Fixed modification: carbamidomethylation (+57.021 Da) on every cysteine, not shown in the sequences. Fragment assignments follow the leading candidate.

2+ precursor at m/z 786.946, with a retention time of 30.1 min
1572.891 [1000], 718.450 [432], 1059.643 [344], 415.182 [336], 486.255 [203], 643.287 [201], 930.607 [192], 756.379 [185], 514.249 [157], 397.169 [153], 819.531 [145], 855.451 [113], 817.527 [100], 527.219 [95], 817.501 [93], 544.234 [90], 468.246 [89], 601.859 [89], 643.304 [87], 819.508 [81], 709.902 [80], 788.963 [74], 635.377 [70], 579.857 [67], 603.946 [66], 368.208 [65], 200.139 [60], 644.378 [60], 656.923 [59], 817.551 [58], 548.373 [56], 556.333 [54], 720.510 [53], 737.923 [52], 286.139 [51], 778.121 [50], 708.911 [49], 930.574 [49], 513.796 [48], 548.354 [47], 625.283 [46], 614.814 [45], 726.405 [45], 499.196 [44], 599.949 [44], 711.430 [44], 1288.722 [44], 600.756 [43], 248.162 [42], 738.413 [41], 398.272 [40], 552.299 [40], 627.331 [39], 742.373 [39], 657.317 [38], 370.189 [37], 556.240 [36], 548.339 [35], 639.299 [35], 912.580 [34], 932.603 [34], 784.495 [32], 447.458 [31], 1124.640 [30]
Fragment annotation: 248.162 = y2; 548.339 = y5; 718.450 = y7; 817.527 = y8; 930.607 = y9; 1059.643 = y10; 579.857 = y11 2+; 644.378 = y12 2+; 708.911 = y13 2+; 286.139 = b3; 415.182 = b4; 514.249 = b5; 643.287 = b6; 756.379 = b7; 855.451 = b8; 912.580 = y9-H2O; 635.377 = y12-H2O 2+; 397.169 = b4-H2O; 625.283 = b6-H2O; 486.255 = a5; 1572.891 = parent; 200.139 = internal-KA
Call: VGEEVEIVGIKATTK, 99%
Modifications: none
Backbone bonds with an ion: 9 of 14
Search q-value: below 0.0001

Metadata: Sample species: Brucella abortus. The study characterises Mpc, a lipid transport complex with homology to the Mla and Pqi systems, in Brucella abortus, looking at its roles in envelope stress tolerance, macrophage survival and outer membrane vesicle lipid composition. This proteomics dataset is a Strep-tag pull-down of MpcA from a strain carrying chromosomal MpcA-StrepTag, used to identify its interaction partners. Sample conditions: material: cell lysate; extract: Strep-tag affinity pull-down of MpcA (MagStrep XT beads). Digestion: trypsin. Note that the instrument was timsTOF Pro.